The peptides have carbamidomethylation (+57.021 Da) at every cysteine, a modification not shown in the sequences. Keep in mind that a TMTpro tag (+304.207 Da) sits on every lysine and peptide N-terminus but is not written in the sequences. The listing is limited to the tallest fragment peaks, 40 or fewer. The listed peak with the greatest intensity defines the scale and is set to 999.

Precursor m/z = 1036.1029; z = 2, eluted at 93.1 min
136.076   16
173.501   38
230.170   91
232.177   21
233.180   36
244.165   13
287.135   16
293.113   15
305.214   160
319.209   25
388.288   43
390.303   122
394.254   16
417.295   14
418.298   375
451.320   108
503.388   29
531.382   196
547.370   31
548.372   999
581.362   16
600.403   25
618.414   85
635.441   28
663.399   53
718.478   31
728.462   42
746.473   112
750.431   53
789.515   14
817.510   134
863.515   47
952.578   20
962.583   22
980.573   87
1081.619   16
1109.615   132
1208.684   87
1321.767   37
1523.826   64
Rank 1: LISQAYEVLSDPK
Probability correct: 99%
Theoretical neutral mass: 2070.1858 Da; Mass error: +2.6 ppm; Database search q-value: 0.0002; Protein match: DnaJ (Hsp40) homolog, subfamily A, member 4 (Dnaja4, Q4QR73); Position in protein: 205-217; Measured neutral mass: 2070.191 Da; Order taken from the database: none
Fragment assignments: 548.372: y2; 418.298: b1; 531.382: b2; 305.214: tag ion; 817.510: b5; 1109.615: b7; 390.303: a1; 746.473: b4; 451.320: y1; 980.573: b6; 1208.684: b8; 618.414: b3; 1523.826: b11; 750.431: y4; 663.399: y3; 863.515: y5; 728.462: b4-H2O; 1321.767: b9; 718.478: a4; 503.388: a2; 600.403: b3-H2O; 962.583: y6; 952.578: a6; 1081.619: a7; 136.076: imm. Y; 287.135: SQA internal; 293.113: YE internal; 789.515: a5

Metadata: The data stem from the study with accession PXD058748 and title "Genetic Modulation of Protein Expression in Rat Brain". The sample is from Rattus norvegicus. Sample conditions: material: whole brain. Protease used: trypsin. The instrument in this experiment was Orbitrap Fusion; ions were fragmented by HCD.